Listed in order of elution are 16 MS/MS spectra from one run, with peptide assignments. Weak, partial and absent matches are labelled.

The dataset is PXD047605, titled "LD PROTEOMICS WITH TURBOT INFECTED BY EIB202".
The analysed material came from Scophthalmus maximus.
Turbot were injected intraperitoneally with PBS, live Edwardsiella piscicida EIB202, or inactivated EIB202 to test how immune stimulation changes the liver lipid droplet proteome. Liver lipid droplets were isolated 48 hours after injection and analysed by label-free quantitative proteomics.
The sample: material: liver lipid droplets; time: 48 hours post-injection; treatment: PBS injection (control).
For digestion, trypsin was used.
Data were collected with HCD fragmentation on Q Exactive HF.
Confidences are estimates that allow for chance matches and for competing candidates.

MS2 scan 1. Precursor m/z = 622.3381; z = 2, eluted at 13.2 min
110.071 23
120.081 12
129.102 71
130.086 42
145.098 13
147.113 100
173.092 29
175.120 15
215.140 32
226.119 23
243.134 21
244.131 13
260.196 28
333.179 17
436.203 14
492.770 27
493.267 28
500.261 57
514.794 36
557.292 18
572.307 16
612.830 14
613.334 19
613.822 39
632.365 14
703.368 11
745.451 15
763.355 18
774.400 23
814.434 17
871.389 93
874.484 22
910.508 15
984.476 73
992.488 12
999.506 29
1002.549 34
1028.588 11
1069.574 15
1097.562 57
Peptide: RLNEENDLLK (prob. 55%)
Fragment ions:
110.071 23 ?
120.081 12 ?
129.102 71 y1-H2O
130.086 42 y1-NH3
145.098 13 ?
147.113 100 y1
173.092 29 ?
175.120 15 ?
215.140 32 ?
226.119 23 ?
243.134 21 ?
244.131 13 ?
260.196 28 y2
333.179 17 ?
436.203 14 b7^2+
492.770 27 ?
493.267 28 ?
500.261 57 ?
514.794 36 ?
557.292 18 ?
572.307 16 ?
612.830 14 ?
613.334 19 precursor-H2O^2+
613.822 39 precursor-NH3^2+
632.365 14 ?
703.368 11 ?
745.451 15 ?
763.355 18 ?
774.400 23 ?
814.434 17 ?
871.389 93 b7
874.484 22 ?
910.508 15 ?
984.476 73 b8
992.488 12 ?
999.506 29 ?
1002.549 34 ?
1028.588 11 ?
1069.574 15 ?
1097.562 57 b9

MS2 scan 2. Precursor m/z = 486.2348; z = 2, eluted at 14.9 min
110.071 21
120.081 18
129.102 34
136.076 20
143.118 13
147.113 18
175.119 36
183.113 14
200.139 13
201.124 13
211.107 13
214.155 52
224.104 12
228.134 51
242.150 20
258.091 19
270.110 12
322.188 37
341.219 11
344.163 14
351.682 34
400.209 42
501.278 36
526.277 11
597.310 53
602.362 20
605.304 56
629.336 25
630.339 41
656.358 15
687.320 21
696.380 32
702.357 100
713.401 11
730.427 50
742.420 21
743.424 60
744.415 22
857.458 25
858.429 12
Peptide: DGPPPADFR (prob. 85%)
Fragment ions:
110.071 21 ?
120.081 18 immonium F
129.102 34 ?
136.076 20 ?
143.118 13 ?
147.113 18 ?
175.119 36 y1
183.113 14 ?
200.139 13 ?
201.124 13 ?
211.107 13 ?
214.155 52 ?
224.104 12 ?
228.134 51 ?
242.150 20 ?
258.091 19 ?
270.110 12 b3
322.188 37 y2
341.219 11 ?
344.163 14 ?
351.682 34 y6^2+
400.209 42 y7^2+
501.278 36 ?
526.277 11 ?
597.310 53 ?
602.362 20 ?
605.304 56 y5
629.336 25 ?
630.339 41 ?
656.358 15 ?
687.320 21 ?
696.380 32 ?
702.357 100 y6
713.401 11 ?
730.427 50 ?
742.420 21 ?
743.424 60 ?
744.415 22 ?
857.458 25 ?
858.429 12 ?
Likely co-fragmented peptide: LNLQTAGPR, 2+, precursor 485.28. Ions: b2 = 228.134 | b3 = 341.219 | y5 = 501.278 | y6 = 629.336 | y7 = 742.420

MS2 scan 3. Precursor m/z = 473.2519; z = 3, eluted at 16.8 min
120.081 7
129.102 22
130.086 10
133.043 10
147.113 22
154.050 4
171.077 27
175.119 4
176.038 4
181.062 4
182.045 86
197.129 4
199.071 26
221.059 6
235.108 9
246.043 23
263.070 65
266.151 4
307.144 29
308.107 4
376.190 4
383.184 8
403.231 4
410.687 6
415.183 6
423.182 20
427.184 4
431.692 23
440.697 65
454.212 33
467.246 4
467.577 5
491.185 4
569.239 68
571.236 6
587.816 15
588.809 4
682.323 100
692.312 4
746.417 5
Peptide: unidentified

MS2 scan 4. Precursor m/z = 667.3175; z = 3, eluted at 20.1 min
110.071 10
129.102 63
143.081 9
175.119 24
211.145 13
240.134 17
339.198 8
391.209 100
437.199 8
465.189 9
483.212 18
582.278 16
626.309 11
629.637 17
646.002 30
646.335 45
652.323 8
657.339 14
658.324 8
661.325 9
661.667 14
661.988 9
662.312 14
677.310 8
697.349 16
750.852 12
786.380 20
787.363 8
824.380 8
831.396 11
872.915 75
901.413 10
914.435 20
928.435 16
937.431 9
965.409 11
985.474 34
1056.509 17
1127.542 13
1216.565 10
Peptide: no reliable match

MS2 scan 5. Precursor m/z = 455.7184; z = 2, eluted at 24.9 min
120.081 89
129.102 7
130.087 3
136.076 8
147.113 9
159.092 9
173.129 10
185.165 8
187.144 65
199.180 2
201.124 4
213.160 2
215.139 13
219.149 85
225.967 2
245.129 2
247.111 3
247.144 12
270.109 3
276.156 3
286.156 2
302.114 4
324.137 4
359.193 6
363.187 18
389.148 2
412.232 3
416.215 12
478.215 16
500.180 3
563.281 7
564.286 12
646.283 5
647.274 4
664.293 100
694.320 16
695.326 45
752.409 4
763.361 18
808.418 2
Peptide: FVWDSEK (prob. 99%)
Fragment ions:
120.081 89 immonium F
129.102 7 y1-H2O
130.087 3 y1-NH3
136.076 8 ?
147.113 9 y1
159.092 9 immonium W
173.129 10 ?
185.165 8 ?
187.144 65 ?
199.180 2 ?
201.124 4 ?
213.160 2 ?
215.139 13 ?
219.149 85 a2
225.967 2 ?
245.129 2 ?
247.111 3 ?
247.144 12 b2
270.109 3 ?
276.156 3 y2
286.156 2 internal-VW
302.114 4 internal-WD
324.137 4 y5-NH3^2+
359.193 6 ?
363.187 18 y3
389.148 2 internal-WDS
412.232 3 ?
416.215 12 ?
478.215 16 y4
500.180 3 ?
563.281 7 ?
564.286 12 ?
646.283 5 y5-H2O
647.274 4 ?
664.293 100 y5
694.320 16 ?
695.326 45 ?
752.409 4 ?
763.361 18 y6
808.418 2 ?

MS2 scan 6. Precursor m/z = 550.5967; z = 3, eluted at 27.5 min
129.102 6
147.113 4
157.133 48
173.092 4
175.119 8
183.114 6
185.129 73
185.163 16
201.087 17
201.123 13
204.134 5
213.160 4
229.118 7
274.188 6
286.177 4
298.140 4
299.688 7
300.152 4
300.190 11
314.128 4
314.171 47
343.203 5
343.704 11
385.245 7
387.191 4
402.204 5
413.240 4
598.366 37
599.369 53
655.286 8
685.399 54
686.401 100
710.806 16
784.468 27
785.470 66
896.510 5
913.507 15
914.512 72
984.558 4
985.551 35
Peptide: LVQGC(cam)GFDHDVAFGK (prob. 45%)
Fragment ions:
129.102 6 y1-H2O
147.113 4 y1
157.133 48 ?
173.092 4 ?
175.119 8 ?
183.114 6 ?
185.129 73 ?
185.163 16 a2
201.087 17 ?
201.123 13 ?
204.134 5 y2
213.160 4 b2
229.118 7 ?
274.188 6 ?
286.177 4 ?
298.140 4 ?
299.688 7 ?
300.152 4 ?
300.190 11 ?
314.128 4 ?
314.171 47 ?
343.203 5 ?
343.704 11 ?
385.245 7 ?
387.191 4 ?
402.204 5 ?
413.240 4 ?
598.366 37 ?
599.369 53 ?
655.286 8 y12^2+
685.399 54 ?
686.401 100 ?
710.806 16 y13-NH3^2+
784.468 27 ?
785.470 66 ?
896.510 5 ?
913.507 15 ?
914.512 72 ?
984.558 4 ?
985.551 35 ?

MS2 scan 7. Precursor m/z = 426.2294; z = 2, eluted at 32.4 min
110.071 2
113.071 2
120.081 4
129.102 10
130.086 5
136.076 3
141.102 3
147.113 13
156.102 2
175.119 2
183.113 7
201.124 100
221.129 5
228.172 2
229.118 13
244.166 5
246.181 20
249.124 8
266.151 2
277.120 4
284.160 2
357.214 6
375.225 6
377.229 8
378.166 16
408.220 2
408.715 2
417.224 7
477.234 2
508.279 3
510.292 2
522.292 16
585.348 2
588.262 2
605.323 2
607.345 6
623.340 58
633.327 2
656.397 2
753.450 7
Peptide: DLTFEVK (prob. 90%)
Fragment ions:
110.071 2 ?
113.071 2 ?
120.081 4 immonium F
129.102 10 y1-H2O
130.086 5 y1-NH3
136.076 3 ?
141.102 3 ?
147.113 13 y1
156.102 2 ?
175.119 2 ?
183.113 7 ?
201.124 100 a2
221.129 5 internal-TF-CO
228.172 2 y2-H2O
229.118 13 b2
244.166 5 ?
246.181 20 y2
249.124 8 internal-TF
266.151 2 ?
277.120 4 internal-FE
284.160 2 ?
357.214 6 y3-H2O
375.225 6 y3
377.229 8 ?
378.166 16 internal-TFE
408.220 2 ?
408.715 2 ?
417.224 7 precursor-H2O^2+
477.234 2 b4
508.279 3 ?
510.292 2 ?
522.292 16 y4
585.348 2 ?
588.262 2 b5-H2O
605.323 2 ?
607.345 6 ?
623.340 58 y5
633.327 2 ?
656.397 2 ?
753.450 7 ?

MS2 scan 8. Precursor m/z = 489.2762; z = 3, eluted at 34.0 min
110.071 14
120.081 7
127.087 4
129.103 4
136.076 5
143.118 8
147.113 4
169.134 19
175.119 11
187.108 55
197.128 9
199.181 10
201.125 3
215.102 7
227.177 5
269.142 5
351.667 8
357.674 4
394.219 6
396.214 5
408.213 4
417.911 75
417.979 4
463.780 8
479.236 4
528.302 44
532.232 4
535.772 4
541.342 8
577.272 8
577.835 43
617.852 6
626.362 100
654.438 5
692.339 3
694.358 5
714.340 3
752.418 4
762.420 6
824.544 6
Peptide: DVPVENITRPLGR (prob. 95%)
Fragment ions:
110.071 14 ?
120.081 7 ?
127.087 4 ?
129.103 4 ?
136.076 5 ?
143.118 8 ?
147.113 4 ?
169.134 19 internal-VP-CO
175.119 11 y1
187.108 55 a2
197.128 9 internal-VP
199.181 10 ?
201.125 3 ?
215.102 7 b2
227.177 5 ?
269.142 5 ?
351.667 8 ?
357.674 4 ?
394.219 6 ?
396.214 5 ?
408.213 4 ?
417.911 75 y11^3+
417.979 4 ?
463.780 8 y8^2+
479.236 4 ?
528.302 44 y9^2+
532.232 4 ?
535.772 4 ?
541.342 8 ?
577.272 8 ?
577.835 43 y10^2+
617.852 6 ?
626.362 100 y11^2+
654.438 5 ?
692.339 3 ?
694.358 5 ?
714.340 3 ?
752.418 4 ?
762.420 6 ?
824.544 6 ?

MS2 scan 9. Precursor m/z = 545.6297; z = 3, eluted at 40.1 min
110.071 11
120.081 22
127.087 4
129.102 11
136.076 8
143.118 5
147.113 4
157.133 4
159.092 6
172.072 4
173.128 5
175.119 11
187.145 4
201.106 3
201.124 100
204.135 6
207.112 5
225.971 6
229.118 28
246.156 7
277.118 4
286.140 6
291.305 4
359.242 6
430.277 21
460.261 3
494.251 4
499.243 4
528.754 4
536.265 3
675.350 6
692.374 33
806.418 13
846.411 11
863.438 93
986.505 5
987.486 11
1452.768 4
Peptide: unknown
Seems to contain ions of: DLGNFDAIAR, 2+, precursor 546.28. Ions: y1 = 175.119 | b2 = 229.118 | y2 = 246.156 | b3 = 286.140 | y3 = 359.242 | y4 = 430.277 | y6 = 692.374 | y7 = 806.418 | y8 = 863.438

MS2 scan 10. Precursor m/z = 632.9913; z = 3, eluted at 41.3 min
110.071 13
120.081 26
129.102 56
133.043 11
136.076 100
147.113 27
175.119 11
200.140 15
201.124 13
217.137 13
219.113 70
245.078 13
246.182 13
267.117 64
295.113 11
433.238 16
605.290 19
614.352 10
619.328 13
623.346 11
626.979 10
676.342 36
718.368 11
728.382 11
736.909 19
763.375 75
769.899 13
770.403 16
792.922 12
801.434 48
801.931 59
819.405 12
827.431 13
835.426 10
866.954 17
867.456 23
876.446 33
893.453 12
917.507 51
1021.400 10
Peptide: unknown

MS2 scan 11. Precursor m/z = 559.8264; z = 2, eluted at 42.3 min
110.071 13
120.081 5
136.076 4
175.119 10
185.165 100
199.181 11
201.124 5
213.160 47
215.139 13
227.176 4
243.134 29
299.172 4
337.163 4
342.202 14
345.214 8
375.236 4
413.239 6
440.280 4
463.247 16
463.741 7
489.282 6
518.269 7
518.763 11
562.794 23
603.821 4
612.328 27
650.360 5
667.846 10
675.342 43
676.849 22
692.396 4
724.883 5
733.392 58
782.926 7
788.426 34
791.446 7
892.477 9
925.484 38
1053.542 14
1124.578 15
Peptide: unknown

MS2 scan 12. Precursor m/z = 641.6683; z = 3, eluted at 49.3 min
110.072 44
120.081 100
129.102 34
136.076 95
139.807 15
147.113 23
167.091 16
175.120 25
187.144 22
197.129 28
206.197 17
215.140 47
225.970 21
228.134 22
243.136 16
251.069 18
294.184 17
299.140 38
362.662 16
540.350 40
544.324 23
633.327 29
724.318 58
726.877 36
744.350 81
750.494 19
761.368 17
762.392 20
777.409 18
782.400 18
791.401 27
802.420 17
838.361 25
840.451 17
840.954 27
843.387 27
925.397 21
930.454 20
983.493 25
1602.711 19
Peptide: KQGLLPLTFSNPSDYDK (prob. 90%)
Fragment ions:
110.072 44 ?
120.081 100 b2-H2O^2+
129.102 34 y1-H2O
136.076 95 immonium Y
139.807 15 ?
147.113 23 y1
167.091 16 ?
175.120 25 ?
187.144 22 ?
197.129 28 ?
206.197 17 ?
215.140 47 ?
225.970 21 ?
228.134 22 ?
243.136 16 ?
251.069 18 ?
294.184 17 ?
299.140 38 ?
362.662 16 y6^2+
540.350 40 b5
544.324 23 ?
633.327 29 ?
724.318 58 y6
726.877 36 ?
744.350 81 ?
750.494 19 b7
761.368 17 ?
762.392 20 ?
777.409 18 ?
782.400 18 ?
791.401 27 ?
802.420 17 ?
838.361 25 y7
840.451 17 ?
840.954 27 ?
843.387 27 ?
925.397 21 y8
930.454 20 ?
983.493 25 ?
1602.711 19 ?

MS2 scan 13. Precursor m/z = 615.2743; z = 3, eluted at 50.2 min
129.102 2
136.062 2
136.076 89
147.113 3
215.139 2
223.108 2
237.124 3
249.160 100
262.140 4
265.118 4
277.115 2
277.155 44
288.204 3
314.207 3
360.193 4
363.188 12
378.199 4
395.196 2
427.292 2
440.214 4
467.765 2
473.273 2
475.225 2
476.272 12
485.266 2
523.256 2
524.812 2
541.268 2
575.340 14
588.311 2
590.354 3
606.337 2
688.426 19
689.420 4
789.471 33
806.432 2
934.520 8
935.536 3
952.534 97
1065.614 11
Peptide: not identified
Seems to contain ions of: YLYTLVITDK, 2+, precursor 614.85. Ions: y1 = 147.113 | y2 = 262.140 | b2 = 277.155 | y3 = 363.188 | y4 = 476.272 | b4 = 541.268 | y5 = 575.340 | y6 = 688.426 | y7 = 789.471 | y8 = 952.534 | y9 = 1065.614

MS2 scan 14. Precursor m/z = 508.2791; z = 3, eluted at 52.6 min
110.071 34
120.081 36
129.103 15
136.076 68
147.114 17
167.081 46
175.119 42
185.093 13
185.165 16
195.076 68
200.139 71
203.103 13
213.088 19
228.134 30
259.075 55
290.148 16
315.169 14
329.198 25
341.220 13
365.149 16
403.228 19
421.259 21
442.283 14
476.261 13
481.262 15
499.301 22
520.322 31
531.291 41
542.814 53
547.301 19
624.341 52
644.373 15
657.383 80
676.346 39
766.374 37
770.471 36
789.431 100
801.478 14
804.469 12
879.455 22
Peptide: no reliable match

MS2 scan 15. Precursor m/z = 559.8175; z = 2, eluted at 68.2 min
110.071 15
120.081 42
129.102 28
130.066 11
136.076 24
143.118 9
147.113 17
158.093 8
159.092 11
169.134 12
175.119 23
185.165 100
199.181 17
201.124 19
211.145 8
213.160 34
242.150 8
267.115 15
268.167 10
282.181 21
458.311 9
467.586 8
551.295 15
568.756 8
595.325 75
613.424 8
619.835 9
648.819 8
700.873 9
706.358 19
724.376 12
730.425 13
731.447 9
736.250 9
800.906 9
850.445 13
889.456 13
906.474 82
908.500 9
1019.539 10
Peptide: no reliable match

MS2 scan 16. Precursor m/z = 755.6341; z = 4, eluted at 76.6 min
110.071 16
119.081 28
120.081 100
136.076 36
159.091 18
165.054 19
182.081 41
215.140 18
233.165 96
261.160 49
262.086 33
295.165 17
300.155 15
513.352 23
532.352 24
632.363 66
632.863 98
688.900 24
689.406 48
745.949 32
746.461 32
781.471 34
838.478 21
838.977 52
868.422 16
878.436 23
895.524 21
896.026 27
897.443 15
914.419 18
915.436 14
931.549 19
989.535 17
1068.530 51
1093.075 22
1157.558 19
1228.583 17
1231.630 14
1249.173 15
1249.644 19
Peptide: no confident match